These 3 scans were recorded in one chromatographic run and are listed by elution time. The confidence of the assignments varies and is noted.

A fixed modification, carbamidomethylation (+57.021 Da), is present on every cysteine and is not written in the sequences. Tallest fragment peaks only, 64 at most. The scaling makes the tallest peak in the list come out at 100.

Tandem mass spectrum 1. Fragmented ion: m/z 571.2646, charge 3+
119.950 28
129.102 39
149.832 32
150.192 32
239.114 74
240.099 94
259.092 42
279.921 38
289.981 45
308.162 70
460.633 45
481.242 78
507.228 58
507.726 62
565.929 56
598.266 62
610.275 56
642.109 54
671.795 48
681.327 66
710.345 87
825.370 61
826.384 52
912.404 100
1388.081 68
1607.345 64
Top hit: unidentified

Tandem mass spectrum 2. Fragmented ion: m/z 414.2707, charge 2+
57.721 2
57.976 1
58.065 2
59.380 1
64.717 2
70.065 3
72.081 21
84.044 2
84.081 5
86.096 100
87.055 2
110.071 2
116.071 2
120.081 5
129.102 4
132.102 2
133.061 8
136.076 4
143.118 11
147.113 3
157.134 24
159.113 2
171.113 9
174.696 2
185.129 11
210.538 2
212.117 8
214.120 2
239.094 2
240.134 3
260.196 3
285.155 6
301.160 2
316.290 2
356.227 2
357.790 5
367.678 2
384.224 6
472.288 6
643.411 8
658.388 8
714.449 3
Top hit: no peptide assigned

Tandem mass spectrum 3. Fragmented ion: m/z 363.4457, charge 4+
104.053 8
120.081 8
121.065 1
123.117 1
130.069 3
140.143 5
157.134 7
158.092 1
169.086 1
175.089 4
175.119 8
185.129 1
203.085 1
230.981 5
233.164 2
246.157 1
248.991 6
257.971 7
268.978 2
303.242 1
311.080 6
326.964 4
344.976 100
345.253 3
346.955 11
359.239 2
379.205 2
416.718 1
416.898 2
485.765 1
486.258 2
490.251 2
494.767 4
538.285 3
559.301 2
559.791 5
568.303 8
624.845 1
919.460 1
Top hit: MALFCLRPMRR, probability 0.70
Assigned peaks:
  104.053 Imm-M
  120.081 Imm-F
  158.092 y1-NH3
  175.089 a2
  175.119 y1
  203.085 b2
  379.205 y8+++
  416.898 y9+++
  494.767 y7++
  559.791 y8-NH3++
  568.303 y8++
  624.845 y9++

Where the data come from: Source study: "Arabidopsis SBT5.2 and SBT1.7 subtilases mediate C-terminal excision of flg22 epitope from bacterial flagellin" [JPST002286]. The study sought Arabidopsis apoplastic proteases that cleave bacterial flagellin at the C-terminus of the flg22 epitope. Proteins secreted into submerged culture medium were separated by native two-dimensional electrophoresis, active gel pieces were found with a fluorescence-quenching substrate and identified by in-gel digestion proteomics. Flagellin digests made with medium from wild-type and subtilase mutant plants were compared, and the leaf apoplast proteome was compared with the submerged culture medium proteome. For digestion, trypsin was used. Instrument used: Q Exactive. Fragmentation used: HCD.